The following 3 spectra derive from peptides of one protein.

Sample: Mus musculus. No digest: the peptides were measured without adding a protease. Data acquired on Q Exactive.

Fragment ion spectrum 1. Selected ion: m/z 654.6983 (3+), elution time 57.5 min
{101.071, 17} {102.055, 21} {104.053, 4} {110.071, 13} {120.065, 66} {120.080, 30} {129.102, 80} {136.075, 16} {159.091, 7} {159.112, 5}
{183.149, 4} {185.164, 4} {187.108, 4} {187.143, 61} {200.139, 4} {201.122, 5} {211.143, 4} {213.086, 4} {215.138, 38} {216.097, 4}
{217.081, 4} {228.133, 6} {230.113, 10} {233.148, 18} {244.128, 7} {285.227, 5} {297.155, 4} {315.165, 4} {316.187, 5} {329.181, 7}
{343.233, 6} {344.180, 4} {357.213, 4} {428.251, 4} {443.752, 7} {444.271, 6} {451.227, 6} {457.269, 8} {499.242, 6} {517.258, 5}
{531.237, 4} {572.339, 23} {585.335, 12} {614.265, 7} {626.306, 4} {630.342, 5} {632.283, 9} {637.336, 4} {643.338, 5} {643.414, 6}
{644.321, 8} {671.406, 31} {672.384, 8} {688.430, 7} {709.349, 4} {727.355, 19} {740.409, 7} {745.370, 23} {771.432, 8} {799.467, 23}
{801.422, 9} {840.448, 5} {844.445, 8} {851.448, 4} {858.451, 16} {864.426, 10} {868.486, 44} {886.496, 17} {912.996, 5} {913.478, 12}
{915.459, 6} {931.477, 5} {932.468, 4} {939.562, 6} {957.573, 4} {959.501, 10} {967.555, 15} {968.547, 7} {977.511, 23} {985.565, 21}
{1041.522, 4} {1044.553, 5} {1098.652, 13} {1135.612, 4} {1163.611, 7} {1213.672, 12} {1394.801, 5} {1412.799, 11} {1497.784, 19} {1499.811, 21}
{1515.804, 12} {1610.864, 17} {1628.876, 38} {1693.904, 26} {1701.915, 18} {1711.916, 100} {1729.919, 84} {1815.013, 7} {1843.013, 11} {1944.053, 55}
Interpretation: TLKTQVQSVIDKASETLT
Chance of being right: 99%
Identified fragments: 1711.916 b16-H2O | 1729.919 b16 | 120.065 y1 | 187.143 a2 | 868.486 b8-H2O | 215.138 b2 | 1628.876 b15 | 671.406 b6 | 572.339 b5 | 799.467 b7 | 977.511 y9 | 985.565 b9 | 102.055 y1-H2O | 233.148 y2 | 1610.864 b15-H2O | 886.496 b8 | 101.071 Q immonium | 967.555 b9-H2O | 1098.652 b10 | 1213.672 b11 | 1412.799 b13 | 1843.013 b17 | 864.426 y8 | 959.501 y9-H2O | 230.113 TQ internal | 801.422 y15-H2O²⁺ | 329.181 TQV internal | 244.128 DK internal | 1163.611 y11 | 968.547 b9-NH3 | 1815.013 a17 | 443.752 b8²⁺ | 228.133 QV internal | 343.233 b3 | 643.414 a6 | 1394.801 b13-H2O | 912.996 b17-H2O²⁺ | 159.112 SV-CO internal | 316.187 y3-H2O | 187.108 SV internal | 428.251 QSVI internal | 297.155 VQS-H2O internal | 315.165 VQS internal | 957.573 a9 | 344.180 ETL internal | 216.097 QS internal | 357.213 IDK internal | 217.081 SE internal | 200.139 KA internal | 637.336 y12-H2O²⁺

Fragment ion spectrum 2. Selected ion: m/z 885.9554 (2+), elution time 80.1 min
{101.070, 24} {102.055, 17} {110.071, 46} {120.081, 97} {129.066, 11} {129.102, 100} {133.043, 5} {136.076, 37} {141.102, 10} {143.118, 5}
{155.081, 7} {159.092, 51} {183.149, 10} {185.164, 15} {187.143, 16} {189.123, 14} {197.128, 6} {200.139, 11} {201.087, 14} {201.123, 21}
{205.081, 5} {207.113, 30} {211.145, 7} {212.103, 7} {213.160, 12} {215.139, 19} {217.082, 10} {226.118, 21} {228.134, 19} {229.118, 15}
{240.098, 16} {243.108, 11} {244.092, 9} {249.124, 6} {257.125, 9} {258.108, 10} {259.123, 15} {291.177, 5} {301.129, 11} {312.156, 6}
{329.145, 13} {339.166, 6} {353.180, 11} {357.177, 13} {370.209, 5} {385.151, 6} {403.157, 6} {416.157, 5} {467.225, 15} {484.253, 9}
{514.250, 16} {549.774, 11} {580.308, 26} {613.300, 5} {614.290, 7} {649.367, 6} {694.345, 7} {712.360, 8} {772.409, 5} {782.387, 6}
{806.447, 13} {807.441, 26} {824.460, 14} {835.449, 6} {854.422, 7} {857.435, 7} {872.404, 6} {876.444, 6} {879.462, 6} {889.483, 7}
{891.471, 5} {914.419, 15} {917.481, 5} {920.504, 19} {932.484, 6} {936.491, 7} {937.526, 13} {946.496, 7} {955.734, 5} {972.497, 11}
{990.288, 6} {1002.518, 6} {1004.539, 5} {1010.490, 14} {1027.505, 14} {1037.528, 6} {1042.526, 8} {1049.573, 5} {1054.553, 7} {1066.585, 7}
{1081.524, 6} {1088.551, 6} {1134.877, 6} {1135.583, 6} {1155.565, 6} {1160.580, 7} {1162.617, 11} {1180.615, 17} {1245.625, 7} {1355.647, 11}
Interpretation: QQLNLNLLENWDTLG
Chance of being right: 99%
Identified fragments: 159.092 W immonium | 580.308 b5-NH3 | 807.441 b7-NH3 | 101.070 a1 | 920.504 b8-NH3 | 1180.615 b10 | 102.055 E immonium | 240.098 b2-NH3 | 467.225 b4-NH3 | 189.123 y2 | 824.460 b7 | 357.177 LEN internal | 806.447 b7-H2O | 1162.617 b10-H2O | 353.180 b3-NH3 | 484.253 b4 | 257.125 b2 | 1042.526 y9-H2O | 1066.585 b9 | 694.345 b6-NH3 | 339.166 LEN-H2O internal | 416.157 NWD internal | 1049.573 b9-NH3 | 370.209 b3

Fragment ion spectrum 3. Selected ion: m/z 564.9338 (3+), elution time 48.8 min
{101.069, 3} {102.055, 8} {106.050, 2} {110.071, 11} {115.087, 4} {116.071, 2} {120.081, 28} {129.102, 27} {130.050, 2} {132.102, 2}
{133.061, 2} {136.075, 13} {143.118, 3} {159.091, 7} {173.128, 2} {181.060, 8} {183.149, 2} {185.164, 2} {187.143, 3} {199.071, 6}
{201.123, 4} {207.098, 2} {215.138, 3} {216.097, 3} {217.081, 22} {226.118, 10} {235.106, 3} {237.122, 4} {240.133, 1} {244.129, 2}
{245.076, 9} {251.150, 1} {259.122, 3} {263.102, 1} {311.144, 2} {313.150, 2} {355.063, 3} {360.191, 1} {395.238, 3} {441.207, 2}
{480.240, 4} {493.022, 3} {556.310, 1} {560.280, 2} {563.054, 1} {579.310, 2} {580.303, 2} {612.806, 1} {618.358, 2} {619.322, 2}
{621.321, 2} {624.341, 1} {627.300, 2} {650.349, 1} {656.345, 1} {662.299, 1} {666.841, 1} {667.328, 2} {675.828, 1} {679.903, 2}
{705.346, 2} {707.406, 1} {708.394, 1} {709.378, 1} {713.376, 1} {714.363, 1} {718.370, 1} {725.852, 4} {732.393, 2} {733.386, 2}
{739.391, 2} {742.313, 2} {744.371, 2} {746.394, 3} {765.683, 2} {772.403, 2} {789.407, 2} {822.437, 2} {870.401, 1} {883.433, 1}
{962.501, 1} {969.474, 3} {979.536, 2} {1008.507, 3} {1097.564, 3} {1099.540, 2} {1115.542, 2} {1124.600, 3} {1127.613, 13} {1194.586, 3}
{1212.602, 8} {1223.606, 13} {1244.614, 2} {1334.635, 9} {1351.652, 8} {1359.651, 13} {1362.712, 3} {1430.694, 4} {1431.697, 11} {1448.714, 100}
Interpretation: DEPQSQWDKVKDFA
Chance of being right: 99%
Identified fragments: 1448.714 y12 | 120.081 F immonium | 217.081 a2 | 1223.606 y10 | 1431.697 y12-NH3 | 226.118 PQ internal | 245.076 b2 | 1334.635 y11-NH3 | 1351.652 y11 | 102.055 E immonium | 159.091 W immonium | 1430.694 y12-H2O | 480.240 y4 | 237.122 y2 | 216.097 QS internal | 101.069 Q immonium | 1008.507 y8 | 235.106 DF-CO internal | 822.437 y7 | 244.129 DK internal | 441.207 PQSQ internal | 579.310 y5 | 313.150 PQS internal | 667.328 y11-H2O²⁺ | 560.280 y9-NH3²⁺ | 742.313 PQSQWD internal | 263.102 DF internal | 707.406 y6

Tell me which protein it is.
Apolipoprotein A-I (Apoa1, Q00623).

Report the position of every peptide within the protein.
DEPQSQWDKVKDFA (25-38), QQLNLNLLENWDTLG (63-77), TLKTQVQSVIDKASETLT (245-262).

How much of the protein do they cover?
The coverage comes to 47 of 264 residues, or 18%.